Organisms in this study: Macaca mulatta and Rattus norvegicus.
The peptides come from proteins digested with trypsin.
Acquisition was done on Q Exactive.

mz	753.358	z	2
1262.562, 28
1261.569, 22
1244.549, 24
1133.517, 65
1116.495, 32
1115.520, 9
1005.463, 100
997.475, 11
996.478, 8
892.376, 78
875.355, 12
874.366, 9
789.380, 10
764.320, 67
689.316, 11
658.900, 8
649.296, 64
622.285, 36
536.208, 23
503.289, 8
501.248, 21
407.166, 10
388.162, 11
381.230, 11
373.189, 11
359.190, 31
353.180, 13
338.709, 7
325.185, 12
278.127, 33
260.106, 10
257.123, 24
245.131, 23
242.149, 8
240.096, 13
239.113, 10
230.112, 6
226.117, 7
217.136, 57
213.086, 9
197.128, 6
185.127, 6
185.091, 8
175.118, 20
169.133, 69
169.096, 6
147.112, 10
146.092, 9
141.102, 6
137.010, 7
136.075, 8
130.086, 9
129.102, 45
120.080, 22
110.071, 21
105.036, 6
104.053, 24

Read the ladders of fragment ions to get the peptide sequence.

Precursor neutral mass is 1504.701 Da (m/z 753.358, charge state 2+).

The y ions, taken from the C-terminus, build up from water plus a proton (19.018):
y1 175.118: +156.100 = R
y2 278.127: +103.009 = C
y3 407.166: +129.039 = E
y4 536.208: +129.042 = E
y5 649.296: +113.088 = L/I
y6 764.320: +115.024 = D
y7 892.376: +128.056 = Q
y8 1005.463: +113.087 = L/I
y9 1133.517: +128.054 = Q
y10 1261.569: +128.052 = Q
Interval from the last y ion to the full peptide (MH+): 244.14 = a gap that fits F + P, or L/I + M (order open)

Reading the b ions from the N-terminus, with a proton (1.007) as the start:
b2 245.131: +244.124 = a gap that fits F + P, or L/I + M (order open)
b3 373.189: +128.058 = Q
b4 501.248: +128.059 = Q

Sequence with mass gaps: [gap 244.124]QQLQDLEECR. L stands for leucine or isoleucine, which have the same mass.

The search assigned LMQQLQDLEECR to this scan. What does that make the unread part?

244.124 = LM (calculated 244.125)
Total: 1504.701 Da calculated, 1504.701 Da from the precursor.

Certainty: high
Peak annotations: {"immonium M": 104.053, "y1": 175.118, "a2": 217.136, "internal QL": 242.149, "b2": 245.131, "internal QQ": 257.123, "internal MQ": 260.106, "y2": 278.127, "b3": 373.189, "internal MQQ": 388.162, "y3": 407.166, "b4": 501.248, "y4": 536.208, "y10-H2O 2+": 622.285, "y5": 649.296, "y6": 764.320, "y7-H2O": 874.366, "y7-NH3": 875.355, "y7": 892.376, "y8": 1005.463, "y9-H2O": 1115.520, "y9-NH3": 1116.495, "y9": 1133.517, "y10-NH3": 1244.549, "y10": 1261.569, "y10 iso1": 1262.562}